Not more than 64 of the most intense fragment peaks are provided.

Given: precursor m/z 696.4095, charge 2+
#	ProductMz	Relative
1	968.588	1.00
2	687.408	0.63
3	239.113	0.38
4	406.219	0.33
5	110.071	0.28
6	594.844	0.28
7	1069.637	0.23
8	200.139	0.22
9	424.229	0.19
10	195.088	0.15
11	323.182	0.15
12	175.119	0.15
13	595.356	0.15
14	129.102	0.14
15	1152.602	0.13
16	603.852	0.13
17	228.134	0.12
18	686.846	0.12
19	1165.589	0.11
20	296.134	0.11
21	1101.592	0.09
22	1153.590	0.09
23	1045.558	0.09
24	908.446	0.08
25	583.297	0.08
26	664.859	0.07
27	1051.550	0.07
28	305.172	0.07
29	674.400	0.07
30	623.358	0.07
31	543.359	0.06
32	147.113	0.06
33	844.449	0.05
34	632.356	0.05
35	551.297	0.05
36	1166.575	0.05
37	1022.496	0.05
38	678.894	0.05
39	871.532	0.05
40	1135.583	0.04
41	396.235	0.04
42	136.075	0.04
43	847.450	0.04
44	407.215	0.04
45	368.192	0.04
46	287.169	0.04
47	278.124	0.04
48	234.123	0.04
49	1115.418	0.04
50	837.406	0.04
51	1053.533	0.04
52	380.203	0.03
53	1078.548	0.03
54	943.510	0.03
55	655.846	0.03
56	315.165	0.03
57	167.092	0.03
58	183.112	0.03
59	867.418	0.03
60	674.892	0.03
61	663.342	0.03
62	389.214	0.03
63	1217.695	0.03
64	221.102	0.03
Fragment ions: y1 at 175.119 | y5 at 543.359 | y8 at 871.532 | y9 at 968.588 | y10 at 1069.637 | y11(2+) at 603.852 | y12(2+) at 632.356 | b3 at 323.182 | b4 at 424.229 | b12 at 1217.695 | y11-H2O(2+) at 594.844 | y12-H2O(2+) at 623.358 | b3-H2O at 305.172 | b4-H2O at 406.219 | a4 at 396.235 | parent-H2O(2+) at 687.408 | GH-CO internal at 167.092 | GH internal at 195.088 | HT-H2O internal at 221.102 | HT internal at 239.113 | GHT-H2O internal at 278.124 | GHT internal at 296.134 | immonium H at 110.071
Suggested sequence: KGHTPSQIGVVLR
Confidence in the match: 99%
PTMs: none
Elemental formula: C61H106N20O17
Error: -0.0 ppm
Cleavages seen: 7 of 12
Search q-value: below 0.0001
Measured neutral mass: 1390.804 Da
Likely also present: QQLNASTM(ox)LGQGK/2 at m/z 696.35, with y1 at 147.113 | y4 at 389.214 | y8 at 837.406 | y9 at 908.446 | y10 at 1022.496

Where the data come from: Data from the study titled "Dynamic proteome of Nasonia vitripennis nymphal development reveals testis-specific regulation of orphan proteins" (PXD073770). Biological source: Nasonia vitripennis. Protease for the digest: trypsin. Acquisition was done on Q Exactive HF.